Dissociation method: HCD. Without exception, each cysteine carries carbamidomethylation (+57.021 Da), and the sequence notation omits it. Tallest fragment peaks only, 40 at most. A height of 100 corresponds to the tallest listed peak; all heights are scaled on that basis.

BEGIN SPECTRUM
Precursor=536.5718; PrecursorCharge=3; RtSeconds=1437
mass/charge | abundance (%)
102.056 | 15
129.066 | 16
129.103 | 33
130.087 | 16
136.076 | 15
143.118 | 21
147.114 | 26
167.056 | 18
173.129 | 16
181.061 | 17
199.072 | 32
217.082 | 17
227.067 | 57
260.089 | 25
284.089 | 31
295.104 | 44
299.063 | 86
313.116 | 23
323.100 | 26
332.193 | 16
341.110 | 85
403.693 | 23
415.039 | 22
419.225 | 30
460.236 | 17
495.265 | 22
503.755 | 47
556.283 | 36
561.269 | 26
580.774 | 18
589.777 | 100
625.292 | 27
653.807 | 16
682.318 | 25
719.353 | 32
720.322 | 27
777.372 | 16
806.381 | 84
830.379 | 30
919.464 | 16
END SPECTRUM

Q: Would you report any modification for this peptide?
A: Modifications to report: none.

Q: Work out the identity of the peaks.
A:
m/z 147.114: y1
m/z 332.193: y3
m/z 419.225: y4
m/z 556.283: y5
m/z 719.353: y6
m/z 806.381: y7
m/z 403.693: y7^2
m/z 919.464: y8
m/z 460.236: y8^2
m/z 503.755: y9^2
m/z 561.269: y10^2
m/z 589.777: y11^2
m/z 625.292: y12^2
m/z 653.807: y13^2
m/z 682.318: y14^2
m/z 129.103: y1-18
m/z 130.087: y1-17
m/z 580.774: y11-18^2
m/z 227.067: b2-18
m/z 284.089: b3-18
m/z 341.110: b4-18
m/z 102.056: a1
m/z 217.082: a2
m/z 129.066: int GA
m/z 260.089: int GDS
m/z 136.076: immonium Y

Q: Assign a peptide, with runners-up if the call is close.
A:
* EDGGAGDSLSYHSGQK (firm, 99%)

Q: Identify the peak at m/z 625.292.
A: The peak at m/z 625.292 belongs to y12^2, i.e. the last 12 residues (AGDSLSYHSGQK), charge 2+.

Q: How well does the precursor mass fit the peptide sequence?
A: Referenced to the computed m/z of 536.5693, the error is +4.7 ppm.